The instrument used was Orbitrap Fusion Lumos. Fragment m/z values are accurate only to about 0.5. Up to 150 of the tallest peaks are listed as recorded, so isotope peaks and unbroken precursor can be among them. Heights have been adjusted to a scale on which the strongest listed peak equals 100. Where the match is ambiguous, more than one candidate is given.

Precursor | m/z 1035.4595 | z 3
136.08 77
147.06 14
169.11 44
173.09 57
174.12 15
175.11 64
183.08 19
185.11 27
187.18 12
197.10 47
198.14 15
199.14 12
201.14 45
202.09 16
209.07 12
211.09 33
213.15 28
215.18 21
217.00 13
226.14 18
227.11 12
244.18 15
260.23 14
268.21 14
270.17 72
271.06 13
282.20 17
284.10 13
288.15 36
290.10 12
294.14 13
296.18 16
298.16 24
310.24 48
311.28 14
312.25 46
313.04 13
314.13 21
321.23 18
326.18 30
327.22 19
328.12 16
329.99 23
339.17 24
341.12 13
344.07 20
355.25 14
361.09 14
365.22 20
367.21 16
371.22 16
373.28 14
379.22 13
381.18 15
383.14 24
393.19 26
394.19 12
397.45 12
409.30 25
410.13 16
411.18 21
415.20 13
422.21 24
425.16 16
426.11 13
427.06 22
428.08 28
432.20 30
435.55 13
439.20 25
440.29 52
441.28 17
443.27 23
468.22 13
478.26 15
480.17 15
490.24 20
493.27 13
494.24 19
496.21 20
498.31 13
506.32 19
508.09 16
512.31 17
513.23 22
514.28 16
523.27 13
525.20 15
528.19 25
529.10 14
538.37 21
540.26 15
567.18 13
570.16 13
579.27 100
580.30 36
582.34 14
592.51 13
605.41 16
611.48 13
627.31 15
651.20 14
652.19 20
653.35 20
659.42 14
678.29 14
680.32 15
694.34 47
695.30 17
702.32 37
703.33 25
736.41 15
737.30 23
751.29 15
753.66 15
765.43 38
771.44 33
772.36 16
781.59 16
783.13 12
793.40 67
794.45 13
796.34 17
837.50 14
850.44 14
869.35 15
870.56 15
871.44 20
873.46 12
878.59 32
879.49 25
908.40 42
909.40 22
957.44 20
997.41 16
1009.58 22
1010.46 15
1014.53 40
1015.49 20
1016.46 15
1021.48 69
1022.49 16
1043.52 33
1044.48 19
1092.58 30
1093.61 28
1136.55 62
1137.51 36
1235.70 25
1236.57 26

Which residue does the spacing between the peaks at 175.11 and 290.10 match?
Gap: 114.99 | Match: aspartate (D) | Residue mass: 115.03

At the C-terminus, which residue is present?
It is arginine (R).

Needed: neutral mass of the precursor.
3103.357 Da [(m/z − 1.00728) × 3].

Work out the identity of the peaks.
y1 +R 175.11
y2 +D 290.10
y3 +A 361.09
y4 +A 432.20
y5 +F 579.27
y6 +D 694.34
y7 +V 793.40
y8 +D 908.40
y9 +L 1021.48
y10 +D 1136.55
b2 +KP 226.14
b3 +I 339.17
b4 +T 440.29
b7 +PDL 765.43
b8 +L 878.59
b9 +M 1009.58
y4-NH3 415.20
b3-H2O 321.23
b10-H3PO4 1092.58
y11 or y22-H3PO4^2+ 1235.70
b4 M+1 441.28
y5 M+1 580.30
y6 M+1 695.30
y7 M+1 794.45
b9 M+1 1010.46
y9 M+1 1022.49
y10 M+1 1137.51

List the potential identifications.
KPITPDLLMT[Phospho]PS[Phospho]DQGDVDLDVDFAADR
Reliability: confident

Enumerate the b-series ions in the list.
b2, b3, b4, b7, b8 and b9.

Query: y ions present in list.
y1, y2, y3, y4, y5, y6, y7, y8, y9 and y10.

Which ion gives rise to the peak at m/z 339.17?
The ion b3 accounts for m/z 339.17: the first 3 residues (KPI), charge 1+.

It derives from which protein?
Sodium-dependent proline transporter (Slc6a7, Q6PGE7), residues 11 to 37.